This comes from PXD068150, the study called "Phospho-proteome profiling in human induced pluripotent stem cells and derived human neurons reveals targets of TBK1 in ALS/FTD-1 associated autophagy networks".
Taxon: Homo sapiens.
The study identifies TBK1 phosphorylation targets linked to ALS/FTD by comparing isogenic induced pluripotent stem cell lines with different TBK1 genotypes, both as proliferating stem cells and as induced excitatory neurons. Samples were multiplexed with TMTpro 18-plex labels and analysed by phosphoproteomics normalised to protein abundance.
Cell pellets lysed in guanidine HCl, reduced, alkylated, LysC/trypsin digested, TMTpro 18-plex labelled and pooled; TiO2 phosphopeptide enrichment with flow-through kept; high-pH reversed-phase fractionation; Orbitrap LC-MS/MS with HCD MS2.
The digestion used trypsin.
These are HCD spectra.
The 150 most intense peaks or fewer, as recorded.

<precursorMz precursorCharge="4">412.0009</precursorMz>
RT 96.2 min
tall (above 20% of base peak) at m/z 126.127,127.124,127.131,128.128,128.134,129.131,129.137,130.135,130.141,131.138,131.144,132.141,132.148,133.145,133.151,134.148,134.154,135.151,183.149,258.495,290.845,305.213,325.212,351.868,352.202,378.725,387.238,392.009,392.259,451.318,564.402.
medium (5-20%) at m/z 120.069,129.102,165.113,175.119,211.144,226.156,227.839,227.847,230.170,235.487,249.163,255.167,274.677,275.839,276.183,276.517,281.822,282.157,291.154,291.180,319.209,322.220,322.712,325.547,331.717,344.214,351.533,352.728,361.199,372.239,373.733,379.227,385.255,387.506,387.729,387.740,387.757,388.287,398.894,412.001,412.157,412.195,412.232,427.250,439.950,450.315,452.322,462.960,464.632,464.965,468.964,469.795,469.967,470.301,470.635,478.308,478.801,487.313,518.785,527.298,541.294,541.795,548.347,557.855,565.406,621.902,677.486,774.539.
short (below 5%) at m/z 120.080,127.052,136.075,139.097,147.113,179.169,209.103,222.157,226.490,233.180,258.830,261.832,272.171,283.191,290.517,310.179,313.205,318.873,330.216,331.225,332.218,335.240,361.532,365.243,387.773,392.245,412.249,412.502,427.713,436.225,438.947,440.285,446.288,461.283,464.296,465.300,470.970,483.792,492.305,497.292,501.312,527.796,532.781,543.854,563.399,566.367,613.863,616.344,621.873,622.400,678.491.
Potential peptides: {"(+304.21)-SRRS(+79.97)PLLK(+304.21)": 0.99}
PTMs: a TMTpro tag on the N-terminus, phosphorylation on S4 and a TMTpro tag on K8
Elemental formula: C57[13C]14H128N17[15N]4O20P
Monoisotopic mass: 1643.9733 Da
Mass error: +0.7 ppm
Intensity explained: 60%
Cleavages seen: 7 of 7
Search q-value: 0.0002
Protein: Kinesin-like protein KIF20A (KIF20A, O95235)
Taxon: Homo sapiens
Neutral mass: 1643.974 Da
Order not fixed by the main ion series: none
Marked peaks:
| m/z | ion |
|---|---|
| 451.318 | y1 |
| 564.402 | y2 |
| 677.486 | y3 |
| 774.539 | y4 |
| 387.773 | y4^2 |
| 392.245 | b1 |
| 548.347 | b2 |
| 274.677 | b2^2 |
| 352.728 | b3^2 |
| 235.487 | b3^3 |
| 436.225 | b4^2 |
| 291.154 | b4^3 |
| 541.294 | b6^2 |
| 361.199 | b6^3 |
| 398.894 | b7^3 |
| 344.214 | b3-NH3^2 |
| 387.238 | b4-H3PO4^2 |
| 427.713 | b4-NH3^2 |
| 492.305 | b6-H3PO4^2 |
| 532.781 | b6-NH3^2 |
| 387.506 | parent-H3PO4^4 |
| 412.001 | parent^4 |
| 305.213 | whole tag |
| 126.127 | tag reporter |
| 127.124 | tag reporter |
| 127.131 | tag reporter |
| 128.128 | tag reporter |
| 128.134 | tag reporter |
| 129.131 | tag reporter |
| 129.137 | tag reporter |
| 130.135 | tag reporter |
| 130.141 | tag reporter |
| 131.138 | tag reporter |
| 131.144 | tag reporter |
| 132.141 | tag reporter |
| 132.148 | tag reporter |
| 133.145 | tag reporter |
| 133.151 | tag reporter |
| 134.148 | tag reporter |
| 134.154 | tag reporter |
| 135.151 | tag reporter |
| 361.532 | b6^3 13C |
| 387.740 | b4-H3PO4^2 13C |
| 387.757 | parent-H3PO4^4 13C |
| 452.322 | y1 13C |
| 541.795 | b6^2 13C |
| 565.406 | y2 13C |
| 678.491 | y3 13C |